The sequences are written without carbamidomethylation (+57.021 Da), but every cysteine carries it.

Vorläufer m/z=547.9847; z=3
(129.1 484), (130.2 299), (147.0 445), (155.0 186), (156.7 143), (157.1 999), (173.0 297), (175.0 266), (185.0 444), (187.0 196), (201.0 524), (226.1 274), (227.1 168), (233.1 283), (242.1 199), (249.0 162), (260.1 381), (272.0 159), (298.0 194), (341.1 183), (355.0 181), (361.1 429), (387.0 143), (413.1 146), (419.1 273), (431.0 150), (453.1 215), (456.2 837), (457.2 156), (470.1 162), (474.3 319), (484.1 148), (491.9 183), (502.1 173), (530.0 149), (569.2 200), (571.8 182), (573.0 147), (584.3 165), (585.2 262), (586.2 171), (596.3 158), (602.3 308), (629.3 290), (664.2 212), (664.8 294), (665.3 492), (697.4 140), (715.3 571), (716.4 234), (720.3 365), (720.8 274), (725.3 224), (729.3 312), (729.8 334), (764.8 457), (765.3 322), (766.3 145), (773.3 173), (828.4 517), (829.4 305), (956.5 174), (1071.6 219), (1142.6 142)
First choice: LAEADADKLLQLTIK (confident, 99%)
Molecular formula: C73H128N18O24
Share of listed intensity explained: 48%
Bonds covered: 14 of 14
Source protein: Protein nucleotidyltransferase YdiU (ydiU, Q115Q9)
Precursor neutral mass: 1640.932 Da
Order not fixed by the main ion series: none
Fragment ions: 147.0 = y1; 260.1 = y2; 361.1 = y3; 474.3 = y4; 602.3 = y5; 715.3 = y6; 828.4 = y7; 956.5 = y8; 1071.6 = y9; 1142.6 = y10; 571.8 = y10^2+; 629.3 = y11^2+; 665.3 = y12^2+; 729.8 = y13^2+; 764.8 = y14^2+; 185.0 = b2; 129.1 = y1-18; 242.1 = y2-18; 584.3 = y5-18; 697.4 = y6-18; 157.1 = a2; 585.2 = b11^2+ or y5-17; 716.4 = y6 M+1; 829.4 = y7 M+1

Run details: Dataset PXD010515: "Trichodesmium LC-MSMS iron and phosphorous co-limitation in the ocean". The specimen is from Trichodesmium erythraeum IMS101. Sample details: strain: IMS101. Proteins were subjected to digestion with trypsin. The data come from Orbitrap Fusion. Expect fragment mass errors of up to 0.5 m/z.